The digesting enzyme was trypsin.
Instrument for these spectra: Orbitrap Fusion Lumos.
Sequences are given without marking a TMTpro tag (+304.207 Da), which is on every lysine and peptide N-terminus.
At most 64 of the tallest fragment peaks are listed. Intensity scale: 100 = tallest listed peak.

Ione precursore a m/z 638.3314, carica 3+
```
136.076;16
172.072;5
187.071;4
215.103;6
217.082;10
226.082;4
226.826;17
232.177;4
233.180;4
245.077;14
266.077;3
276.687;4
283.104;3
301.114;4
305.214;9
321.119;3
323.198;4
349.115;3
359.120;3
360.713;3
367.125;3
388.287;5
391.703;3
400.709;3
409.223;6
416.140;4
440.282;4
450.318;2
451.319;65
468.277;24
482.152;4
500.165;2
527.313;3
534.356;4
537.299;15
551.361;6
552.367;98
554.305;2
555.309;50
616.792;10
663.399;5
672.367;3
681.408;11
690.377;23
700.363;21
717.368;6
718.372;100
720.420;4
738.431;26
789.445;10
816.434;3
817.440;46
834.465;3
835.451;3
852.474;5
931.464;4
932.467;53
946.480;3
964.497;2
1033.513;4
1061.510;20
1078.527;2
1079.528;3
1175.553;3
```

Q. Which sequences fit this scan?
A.
* YSYVDENGETK [0.99]

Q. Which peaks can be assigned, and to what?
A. 718.372 b3, 552.367 y2, 451.319 y1, 932.467 b5, 555.309 b2, 817.440 b4, 738.431 y4, 468.277 b1, 690.377 a3, 700.363 b3-H2O, 1061.510 b6, 136.076 Imm-Y, 537.299 b2-H2O, 245.077 DE internal, 681.408 y3, 789.445 a4, 217.082 DE-CO internal, 305.214 whole tag, 215.103 VD internal, 172.072 NG internal, 852.474 y5, 663.399 y3-H2O, 1033.513 a6, 301.114 ENG internal, 440.282 a1, 416.140 DENG internal, 187.071 GE internal, 534.356 y2-H2O, 276.687 y2(2+), 720.420 y4-H2O, 834.465 y5-H2O, 359.120 DEN internal, 835.451 y5-NH3, 283.104 ENG-H2O internal, 1175.553 b7, 527.313 a2, 360.713 y4-H2O(2+), 1078.527 y7-H2O, 964.497 y6-NH3